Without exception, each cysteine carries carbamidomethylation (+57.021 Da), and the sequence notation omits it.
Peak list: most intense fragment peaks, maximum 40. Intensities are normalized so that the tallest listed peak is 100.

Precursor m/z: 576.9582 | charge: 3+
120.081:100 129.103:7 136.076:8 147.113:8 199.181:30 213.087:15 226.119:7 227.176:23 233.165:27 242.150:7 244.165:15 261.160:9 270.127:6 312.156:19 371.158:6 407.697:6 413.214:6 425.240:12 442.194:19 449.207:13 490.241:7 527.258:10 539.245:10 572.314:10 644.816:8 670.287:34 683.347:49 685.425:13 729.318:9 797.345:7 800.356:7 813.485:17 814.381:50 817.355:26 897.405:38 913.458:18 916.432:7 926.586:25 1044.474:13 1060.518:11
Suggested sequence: LFPDVLFPADSEHNK (confident, 99%)
Mods: none; Chemical formula: C80H117N19O24; Calculated monoisotopic mass: 1727.8519 Da; Intensity explained: 41%; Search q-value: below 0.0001; Source protein: Mitogen-activated protein kinase 8 (Mapk8, Q91Y86); Protein positions: 274-288; Organism: Mus musculus
Explained peaks: 120.081 immonium F; 129.103 y1-H2O; 147.113 y1; 233.165 a2; 261.160 b2; 312.156 internal PDV; 371.158 internal PADS; 425.240 internal PDVL; 449.207 y8++; 490.241 y13+++; 527.258 y4; 572.314 b5; 729.318 y6; 800.356 y7; 897.405 y8; 1044.474 y9

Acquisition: This one is from Mus musculus. The sample: material: primary myoblasts; genotype: floxed control (Tnf flox); time: 2 days differentiation; extract: cytoplasmic protein fraction. Enzymatic digestion was performed using trypsin. Instrument = Orbitrap Exploris 480; fragmentation = HCD.